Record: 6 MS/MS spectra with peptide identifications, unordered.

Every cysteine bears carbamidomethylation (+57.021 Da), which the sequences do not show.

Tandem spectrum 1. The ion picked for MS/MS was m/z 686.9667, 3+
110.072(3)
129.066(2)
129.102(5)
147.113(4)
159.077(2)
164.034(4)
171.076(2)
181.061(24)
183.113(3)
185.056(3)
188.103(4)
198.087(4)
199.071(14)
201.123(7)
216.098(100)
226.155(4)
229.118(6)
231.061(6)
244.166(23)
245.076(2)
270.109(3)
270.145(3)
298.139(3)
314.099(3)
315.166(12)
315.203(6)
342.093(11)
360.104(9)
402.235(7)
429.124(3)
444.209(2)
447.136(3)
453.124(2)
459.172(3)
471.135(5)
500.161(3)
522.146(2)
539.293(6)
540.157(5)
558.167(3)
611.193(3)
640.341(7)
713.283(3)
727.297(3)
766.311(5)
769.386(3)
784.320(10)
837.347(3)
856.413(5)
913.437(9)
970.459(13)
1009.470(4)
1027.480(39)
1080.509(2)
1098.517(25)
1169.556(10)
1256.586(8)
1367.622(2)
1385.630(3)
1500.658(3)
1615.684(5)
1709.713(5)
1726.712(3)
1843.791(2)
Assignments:
m/z 147.113: y1
m/z 244.166: y2
m/z 315.203: y3
m/z 402.235: y4
m/z 539.293: y5
m/z 640.341: y6
m/z 769.386: y7
m/z 856.413: y8
m/z 913.437: y9
m/z 970.459: y10
m/z 1027.480: y11
m/z 1098.517: y12
m/z 1169.556: y13
m/z 1256.586: y14
m/z 1385.630: y15
m/z 1500.658: y16
m/z 1615.684: y17
m/z 1843.791: y19
m/z 216.098: b2
m/z 315.166: b3
m/z 444.209: b4
m/z 129.102: y1-H2O
m/z 226.155: y2-H2O
m/z 1009.470: y11-H2O
m/z 1080.509: y12-H2O
m/z 1367.622: y15-H2O
m/z 198.087: b2-H2O
m/z 199.071: b2-NH3
m/z 298.139: b3-NH3
m/z 188.103: a2
m/z 129.066: int. AG
m/z 159.077: int. SA
m/z 201.123: int. VE-CO
m/z 229.118: int. VE
m/z 231.061: int. N[Deamidated]D
m/z 245.076: int. EN[Deamidated]
m/z 342.093: int. EN[Deamidated]D-H2O
m/z 360.104: int. EN[Deamidated]D
m/z 447.136: int. N[Deamidated]DES
m/z 459.172: int. VEN[Deamidated]D
m/z 110.072: H immonium
Top hit: SQVEN[Deamidated]DESAAGGGSETHSAPK, 98%
Taxon: Spodoptera frugiperda

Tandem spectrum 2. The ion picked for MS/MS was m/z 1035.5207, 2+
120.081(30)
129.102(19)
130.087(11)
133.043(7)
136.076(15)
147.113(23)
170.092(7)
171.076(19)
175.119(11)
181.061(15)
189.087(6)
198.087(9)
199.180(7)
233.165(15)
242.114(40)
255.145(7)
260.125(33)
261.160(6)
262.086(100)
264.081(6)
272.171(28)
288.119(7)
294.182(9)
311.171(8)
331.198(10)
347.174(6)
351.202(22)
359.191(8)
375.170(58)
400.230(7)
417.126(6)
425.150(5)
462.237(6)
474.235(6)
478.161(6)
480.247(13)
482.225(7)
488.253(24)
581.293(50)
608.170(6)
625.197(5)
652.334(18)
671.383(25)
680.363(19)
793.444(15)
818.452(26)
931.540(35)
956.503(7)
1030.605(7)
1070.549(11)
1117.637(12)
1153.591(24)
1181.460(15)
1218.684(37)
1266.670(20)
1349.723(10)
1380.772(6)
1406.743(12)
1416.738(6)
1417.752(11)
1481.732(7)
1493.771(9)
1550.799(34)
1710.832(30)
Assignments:
m/z 175.119: y1
m/z 272.171: y2
m/z 400.230: y3
m/z 671.383: y6
m/z 818.452: y7
m/z 931.540: y8
m/z 1030.605: y9
m/z 1117.637: y10
m/z 1218.684: y11
m/z 1349.723: y12
m/z 1406.743: y13
m/z 1493.771: y14
m/z 1550.799: y15
m/z 1710.832: y16
m/z 189.087: b2
m/z 260.125: b3
m/z 359.191: b4
m/z 255.145: y2-NH3
m/z 171.076: b2-H2O
m/z 242.114: b3-H2O
m/z 331.198: a4
m/z 120.081: F immonium
m/z 133.043: C(cam) immonium
Top hit: TSAVCGSGMTSVLFGTLQPR picked at isotope +1, 90%

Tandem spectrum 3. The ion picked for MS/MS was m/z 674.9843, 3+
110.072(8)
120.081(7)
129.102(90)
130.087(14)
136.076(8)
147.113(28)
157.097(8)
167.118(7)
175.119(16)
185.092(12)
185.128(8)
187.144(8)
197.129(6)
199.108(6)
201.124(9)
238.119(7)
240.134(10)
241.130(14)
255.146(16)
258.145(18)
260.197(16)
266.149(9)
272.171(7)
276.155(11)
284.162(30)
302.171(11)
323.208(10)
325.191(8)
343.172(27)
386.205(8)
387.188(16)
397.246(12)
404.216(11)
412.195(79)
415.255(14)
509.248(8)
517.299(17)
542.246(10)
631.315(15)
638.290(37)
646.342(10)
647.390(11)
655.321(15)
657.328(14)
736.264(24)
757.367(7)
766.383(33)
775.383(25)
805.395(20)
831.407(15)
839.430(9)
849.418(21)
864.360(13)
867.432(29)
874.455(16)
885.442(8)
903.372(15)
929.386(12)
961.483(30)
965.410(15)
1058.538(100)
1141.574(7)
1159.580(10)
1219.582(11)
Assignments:
m/z 147.113: y1
m/z 276.155: y2
m/z 404.216: y3
m/z 517.299: y4
m/z 646.342: y5
m/z 775.383: y6
m/z 874.455: y7
m/z 961.483: y8
m/z 1058.538: y9
m/z 1159.580: y10
m/z 343.172: b3
m/z 736.264: b6
m/z 864.360: b7
m/z 965.410: b8
m/z 129.102: y1-H2O
m/z 130.087: y1-NH3
m/z 258.145: y2-H2O
m/z 386.205: y3-H2O
m/z 387.188: y3-NH3
m/z 757.367: y6-H2O
m/z 1141.574: y10-H2O
m/z 849.418: y15-H3PO4 2+
m/z 412.195: b4-H3PO4
m/z 509.248: b5-H3PO4
m/z 638.290: b6-H3PO4
m/z 766.383: b7-H3PO4
m/z 867.432: b8-H3PO4
m/z 157.097: int. PS-CO
m/z 185.092: int. PS
m/z 199.108: int. TP
m/z 266.149: int. PSV-H2O
m/z 284.162: int. PSV
m/z 542.246: int. PSVEE
Top hit: RADS[Phospho]PEKTPSVEEIQEK, 98%

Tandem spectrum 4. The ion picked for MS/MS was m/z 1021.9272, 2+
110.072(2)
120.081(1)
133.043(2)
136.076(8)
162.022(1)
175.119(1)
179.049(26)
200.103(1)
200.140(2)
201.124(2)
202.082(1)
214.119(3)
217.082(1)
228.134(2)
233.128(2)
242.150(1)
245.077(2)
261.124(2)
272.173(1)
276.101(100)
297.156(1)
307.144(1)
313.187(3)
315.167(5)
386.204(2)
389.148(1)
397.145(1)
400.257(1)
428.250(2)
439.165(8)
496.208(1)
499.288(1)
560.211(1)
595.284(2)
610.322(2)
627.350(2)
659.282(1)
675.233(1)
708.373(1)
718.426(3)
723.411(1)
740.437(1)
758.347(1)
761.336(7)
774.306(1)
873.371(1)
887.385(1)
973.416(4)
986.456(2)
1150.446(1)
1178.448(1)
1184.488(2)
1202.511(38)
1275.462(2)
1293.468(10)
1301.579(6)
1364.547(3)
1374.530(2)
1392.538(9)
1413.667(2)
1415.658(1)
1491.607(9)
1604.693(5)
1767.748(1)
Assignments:
m/z 179.049: y1
m/z 276.101: y2
m/z 439.165: y3
m/z 245.077: b2
m/z 1178.448: b10
m/z 1293.468: b11
m/z 1392.538: b12
m/z 1491.607: b13
m/z 1604.693: b14
m/z 1767.748: b15
m/z 1275.462: b11-H2O
m/z 1374.530: b12-H2O
m/z 217.082: a2
m/z 1150.446: a10
m/z 1364.547: a12
m/z 233.128: int. YP-CO
m/z 261.124: int. YP
m/z 389.148: int. CLD
m/z 397.145: int. SGHD
m/z 110.072: H immonium
m/z 133.043: C(cam) immonium
m/z 136.076: Y immonium
Top hit: DETCLDYSGHDVVLYPC, 99%

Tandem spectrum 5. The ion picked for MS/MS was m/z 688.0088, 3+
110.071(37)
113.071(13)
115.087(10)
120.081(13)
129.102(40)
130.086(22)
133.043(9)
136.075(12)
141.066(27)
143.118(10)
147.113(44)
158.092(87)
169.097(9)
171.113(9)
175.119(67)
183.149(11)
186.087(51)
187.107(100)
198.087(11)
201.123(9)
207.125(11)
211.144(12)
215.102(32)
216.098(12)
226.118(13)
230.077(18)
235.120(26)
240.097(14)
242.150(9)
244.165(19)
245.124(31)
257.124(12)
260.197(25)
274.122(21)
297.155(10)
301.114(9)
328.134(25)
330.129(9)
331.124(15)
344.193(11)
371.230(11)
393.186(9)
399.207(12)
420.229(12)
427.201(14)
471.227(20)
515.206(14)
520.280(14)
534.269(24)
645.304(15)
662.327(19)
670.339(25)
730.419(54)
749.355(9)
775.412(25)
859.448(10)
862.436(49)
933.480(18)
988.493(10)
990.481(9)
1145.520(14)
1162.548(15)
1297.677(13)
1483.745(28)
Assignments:
m/z 147.113: y1
m/z 260.197: y2
m/z 520.280: y4
m/z 730.419: y6
m/z 988.493: y8
m/z 1483.745: y13
m/z 186.087: b2
m/z 257.124: b3
m/z 129.102: y1-H2O
m/z 130.086: y1-NH3
m/z 371.230: y3-H2O
m/z 240.097: b3-NH3
m/z 158.092: a2
m/z 297.155: int. PAQ
m/z 393.186: int. ASPH
m/z 471.227: int. EPLM
m/z 110.071: H immonium
Top hit: NAASPHPAQAQEEPLMELK picked at isotope +1, 99%

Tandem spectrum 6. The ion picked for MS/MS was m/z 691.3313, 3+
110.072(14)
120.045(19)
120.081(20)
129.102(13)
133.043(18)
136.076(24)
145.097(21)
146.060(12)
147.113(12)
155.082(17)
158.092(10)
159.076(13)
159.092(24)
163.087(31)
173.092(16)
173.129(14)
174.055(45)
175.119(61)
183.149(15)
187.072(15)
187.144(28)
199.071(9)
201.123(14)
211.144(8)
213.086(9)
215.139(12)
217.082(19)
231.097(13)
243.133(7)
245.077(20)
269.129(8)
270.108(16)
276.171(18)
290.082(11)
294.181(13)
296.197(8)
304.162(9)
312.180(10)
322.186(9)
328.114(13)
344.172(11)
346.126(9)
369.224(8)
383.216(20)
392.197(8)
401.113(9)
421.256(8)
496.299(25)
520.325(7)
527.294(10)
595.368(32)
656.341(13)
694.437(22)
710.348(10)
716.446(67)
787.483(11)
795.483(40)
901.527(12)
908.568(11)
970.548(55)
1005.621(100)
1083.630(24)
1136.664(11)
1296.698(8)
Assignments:
m/z 175.119: y1
m/z 312.180: y2
m/z 383.216: y3
m/z 496.299: y4
m/z 595.368: y5
m/z 694.437: y6
m/z 795.483: y7
m/z 908.568: y8
m/z 1005.621: y9
m/z 1136.664: y10
m/z 1296.698: y11
m/z 173.092: b2
m/z 158.092: y1-NH3
m/z 155.082: b2-H2O
m/z 270.108: b3-H2O
m/z 145.097: a2
m/z 322.186: int. LAH
m/z 328.114: int. TDE-H2O
m/z 346.126: int. TDE
m/z 421.256: int. VLAH
m/z 110.072: H immonium
m/z 133.043: C(cam) immonium
Top hit: ATDETEECMPLTVVLAHR, 99%

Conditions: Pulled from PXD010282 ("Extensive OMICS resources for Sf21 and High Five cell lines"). The study covers Spodoptera frugiperda and Trichoplusia ni. Protease: trypsin. Multiply charged fragments may be listed at their singly charged m/z, since the data were charge-deconvoluted.